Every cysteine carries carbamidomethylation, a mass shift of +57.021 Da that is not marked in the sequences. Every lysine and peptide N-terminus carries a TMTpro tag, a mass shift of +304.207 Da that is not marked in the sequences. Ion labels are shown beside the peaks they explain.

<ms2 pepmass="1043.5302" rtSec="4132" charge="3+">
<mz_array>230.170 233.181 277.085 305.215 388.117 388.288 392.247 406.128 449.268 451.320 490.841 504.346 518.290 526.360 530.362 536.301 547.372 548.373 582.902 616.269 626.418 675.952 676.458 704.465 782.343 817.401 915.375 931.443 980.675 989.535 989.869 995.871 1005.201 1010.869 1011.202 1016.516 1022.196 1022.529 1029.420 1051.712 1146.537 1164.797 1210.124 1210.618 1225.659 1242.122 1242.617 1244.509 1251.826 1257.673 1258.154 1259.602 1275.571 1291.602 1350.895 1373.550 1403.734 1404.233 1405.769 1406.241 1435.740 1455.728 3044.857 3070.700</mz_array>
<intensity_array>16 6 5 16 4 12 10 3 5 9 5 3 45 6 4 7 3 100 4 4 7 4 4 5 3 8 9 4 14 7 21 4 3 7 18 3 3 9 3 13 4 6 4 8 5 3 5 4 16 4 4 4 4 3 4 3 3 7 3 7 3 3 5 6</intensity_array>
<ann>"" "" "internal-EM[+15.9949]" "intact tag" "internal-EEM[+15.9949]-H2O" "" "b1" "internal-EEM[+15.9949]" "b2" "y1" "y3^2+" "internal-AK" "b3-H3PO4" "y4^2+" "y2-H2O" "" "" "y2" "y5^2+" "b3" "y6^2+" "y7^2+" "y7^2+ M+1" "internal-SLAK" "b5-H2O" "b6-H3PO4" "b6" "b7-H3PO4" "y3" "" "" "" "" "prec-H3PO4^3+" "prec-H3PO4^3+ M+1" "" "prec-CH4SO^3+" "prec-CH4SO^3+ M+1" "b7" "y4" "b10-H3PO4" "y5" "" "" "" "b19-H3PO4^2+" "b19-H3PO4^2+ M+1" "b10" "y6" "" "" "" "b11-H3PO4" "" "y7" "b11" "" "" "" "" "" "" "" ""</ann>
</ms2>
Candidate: SGS[+79.9663]PSDNSGAEEM[+15.9949]EVSLAKPK [good, 95%]
Modified residues: phosphorylation on S3 and oxidation on M13
Chemical formula: C110[13C]21H218N27[15N]6O49PS
Precursor mass error: +3.9 ppm
Intensity explained: 72%
Bond coverage: 14 of 20
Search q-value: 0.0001
Protein: RAC-alpha serine/threonine-protein kinase (Akt1, P31750)
Order not shown by the fragments: P4-D6, S8-A10, E12-E14

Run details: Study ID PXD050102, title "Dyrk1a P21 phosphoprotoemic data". Source organism: Mus musculus. Experimental condition: material: whole brain; time: postnatal day 21; extract: phosphopeptide immunoaffinity enrichment. Proteins were digested with trypsin. Setup: Orbitrap Fusion, HCD.